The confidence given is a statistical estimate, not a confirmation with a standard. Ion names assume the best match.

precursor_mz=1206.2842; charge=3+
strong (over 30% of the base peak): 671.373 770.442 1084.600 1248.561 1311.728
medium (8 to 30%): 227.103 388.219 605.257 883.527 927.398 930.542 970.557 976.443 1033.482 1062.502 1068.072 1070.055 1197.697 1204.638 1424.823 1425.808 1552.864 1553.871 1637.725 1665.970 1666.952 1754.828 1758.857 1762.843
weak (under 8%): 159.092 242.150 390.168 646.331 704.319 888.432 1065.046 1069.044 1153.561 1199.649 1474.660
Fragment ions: y4 (388.22), y7 +PSV (671.37), y8 +V (770.44), y9 +I (883.53), y10 +S (970.56), y11 +N (1084.60), y13 +NL (1311.73), y14 +I (1424.82), y15 +Q (1552.86), y16 +I (1665.97), b5 (646.33), b7 +QN (888.43), b9 +SS (1062.50), b11 +GE (1248.56), b13 +PE (1474.66), b14 +Y (1637.73), b17++ +SQV (976.44), b20++ +IQI (1153.56), internal EP (227.10), internal IQ (242.15), internal PEY (390.17), internal PEYSQ (605.26), y15 isotope (1553.87)
Assignment: LFRNDQNSSGEPEYSQVIQINLNSIVPSVSGPK (confidence 99%)
Formula: C157H250N44O54; Error: +3.8 ppm; Backbone bonds with an ion: 16 of 32; From protein: Iron-responsive element-binding protein 2 (IREB2, P48200); Protein's organism: Homo sapiens; Measured neutral mass: 3615.831 Da; Order not shown by the fragments: L1-D5, Q6-N7, G10-E11, P12-E13, S15-V17, N21-L22, P27-V29, S30-K33

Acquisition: Sample: Homo sapiens. Sample details: extract: whole proteome; method: triplex SILAC (light/medium/heavy), basic reversed-phase fractionation, Q Exactive; silac mix: light DMSO, medium lenalidomide 1 uM, heavy lenalidomide 10 uM; fraction: 04. Digestion protease: trypsin. Fragmentation method: HCD.